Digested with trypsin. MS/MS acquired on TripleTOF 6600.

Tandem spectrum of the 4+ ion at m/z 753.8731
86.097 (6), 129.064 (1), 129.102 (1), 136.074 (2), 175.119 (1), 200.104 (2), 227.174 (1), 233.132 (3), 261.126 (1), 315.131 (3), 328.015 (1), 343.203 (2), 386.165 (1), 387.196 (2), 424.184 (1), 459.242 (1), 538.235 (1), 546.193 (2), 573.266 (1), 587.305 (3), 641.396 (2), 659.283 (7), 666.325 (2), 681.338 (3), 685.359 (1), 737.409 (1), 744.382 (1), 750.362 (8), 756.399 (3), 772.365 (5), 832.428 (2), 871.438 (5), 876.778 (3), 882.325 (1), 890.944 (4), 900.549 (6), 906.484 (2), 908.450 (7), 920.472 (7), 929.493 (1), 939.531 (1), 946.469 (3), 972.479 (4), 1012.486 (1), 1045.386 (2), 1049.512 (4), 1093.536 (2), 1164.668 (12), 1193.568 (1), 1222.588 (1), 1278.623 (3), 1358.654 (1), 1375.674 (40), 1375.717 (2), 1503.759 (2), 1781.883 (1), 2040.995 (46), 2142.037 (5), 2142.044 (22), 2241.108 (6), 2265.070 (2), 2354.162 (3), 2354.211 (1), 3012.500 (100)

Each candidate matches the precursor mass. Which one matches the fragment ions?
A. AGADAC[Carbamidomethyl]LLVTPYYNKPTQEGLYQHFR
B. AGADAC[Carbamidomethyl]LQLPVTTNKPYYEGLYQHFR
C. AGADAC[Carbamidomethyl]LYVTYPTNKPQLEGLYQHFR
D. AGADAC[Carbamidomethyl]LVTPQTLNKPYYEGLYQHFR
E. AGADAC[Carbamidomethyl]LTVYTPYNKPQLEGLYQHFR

Final answer: A, AGADAC[Carbamidomethyl]LLVTPYYNKPTQEGLYQHFR. Matching the b and y ions to the spectrum gives 23 for A, 14 for B, 13 for C, 13 for D and 13 for E.

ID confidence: 99%
Marked peaks: y16 2040.995; y11 1375.674; y17 2142.044; y5 750.362; y7 920.472; b7 659.283; imm(L/I) 86.097; y18 2241.108; b9 871.438; b8 772.365; y8 1049.512; b10 972.479; y14(2+) 890.944; b4 315.131; y10 1278.623; y4 587.305; b6 546.193; y12 1503.759; internal PYYNK 666.325; imm(Y) 136.074; b3 200.104; y1 175.119; b5 386.165; y3 459.242; y16-NH3(2+) 1012.486; y11-NH3 1358.654; internal PYY 424.184; internal LL 227.174; y19 2354.211; internal PY 261.126; b2 129.064